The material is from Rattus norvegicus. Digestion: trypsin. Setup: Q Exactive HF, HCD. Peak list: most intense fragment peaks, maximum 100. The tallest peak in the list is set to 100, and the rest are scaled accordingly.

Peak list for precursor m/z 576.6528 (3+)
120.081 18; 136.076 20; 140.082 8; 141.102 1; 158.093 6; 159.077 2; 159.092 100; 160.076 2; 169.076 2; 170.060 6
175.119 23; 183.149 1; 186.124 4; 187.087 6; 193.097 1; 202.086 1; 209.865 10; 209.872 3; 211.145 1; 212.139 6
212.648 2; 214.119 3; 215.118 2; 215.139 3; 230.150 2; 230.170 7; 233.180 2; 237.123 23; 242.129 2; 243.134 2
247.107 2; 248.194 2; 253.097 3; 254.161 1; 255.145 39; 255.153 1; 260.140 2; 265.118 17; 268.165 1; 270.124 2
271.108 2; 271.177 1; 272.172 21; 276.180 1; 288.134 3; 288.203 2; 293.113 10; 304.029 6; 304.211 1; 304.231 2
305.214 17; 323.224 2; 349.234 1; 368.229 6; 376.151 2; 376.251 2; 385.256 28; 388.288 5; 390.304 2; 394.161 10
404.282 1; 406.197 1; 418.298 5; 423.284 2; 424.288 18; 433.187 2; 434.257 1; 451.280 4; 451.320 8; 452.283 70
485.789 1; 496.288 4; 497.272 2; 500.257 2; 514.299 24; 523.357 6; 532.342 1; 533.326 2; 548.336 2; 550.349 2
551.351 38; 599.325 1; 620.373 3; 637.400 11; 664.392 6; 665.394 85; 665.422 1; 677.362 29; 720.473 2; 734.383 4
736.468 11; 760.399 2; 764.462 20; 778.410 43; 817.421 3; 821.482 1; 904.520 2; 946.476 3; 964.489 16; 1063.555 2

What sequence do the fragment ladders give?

With a charge of 3+, the precursor at m/z 576.6528 amounts to 1726.937 Da as a neutral molecule.

Here is the y series, read from the C-terminus and starting from water plus a proton (19.018):
y1 175.119: +156.101 = R
y2 272.172: +97.053 = P
y3 385.256: +113.084 = L/I
y4 514.299: +129.043 = E
y5 677.362: +163.063 = Y
y6 778.410: +101.048 = T
y7 964.489: +186.079 = W
y8 1063.555: +99.066 = V
Delta mass, final y ion to intact peptide (MH+): 664.39 = an open gap

b-ion ladder, read starting at the N-terminus, from a single proton (1.007):
b1 452.283: +451.276 = F with the terminal +304.21
b2 551.351: +99.068 = V
b3 665.394: +114.043 = N
b4 764.462: +99.068 = V

Result: (tmtpro)-FVNVWTYELPR, 1726.937 Da (calculated). Caveat: nothing in these steps tells L from I.

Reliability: 99%
What each peak is: 159.092 is W immonium, 665.394 is b3+, 452.283 is b1+, 778.410 is y6+, 255.145 is y2-NH3+, 551.351 is b2+, 677.362 is y5+, 385.256 is y3+, 514.299 is y4+, 237.123 is int(TY-CO), 175.119 is y1+, 272.172 is y2+, 764.462 is b4+, 136.076 is Y immonium, 120.081 is F immonium, 424.288 is a1+, 305.214 is whole tag, 265.118 is int(TY), 964.489 is y7+, 637.400 is a3+, 736.468 is a4+, 394.161 is int(TYE), 293.113 is int(YE), 158.093 is y1-NH3+, 368.229 is y3-NH3+, 523.357 is a2+, 496.288 is y4-H2O+, 186.124 is int(VN-CO), 288.134 is int(WT), 946.476 is y7-H2O+, 214.119 is int(VN), 215.139 is int(EL-CO), 270.124 is int(WT-H2O), 243.134 is int(EL), 376.151 is int(TYE-H2O), 497.272 is y4-NH3+, 760.399 is y6-H2O+, 247.107 is int(TY-H2O), 260.140 is int(WT-CO), 1063.555 is y8+, 254.161 is y2-H2O+, 406.197 is int(YEL), 211.145 is int(LP), 183.149 is int(LP-CO)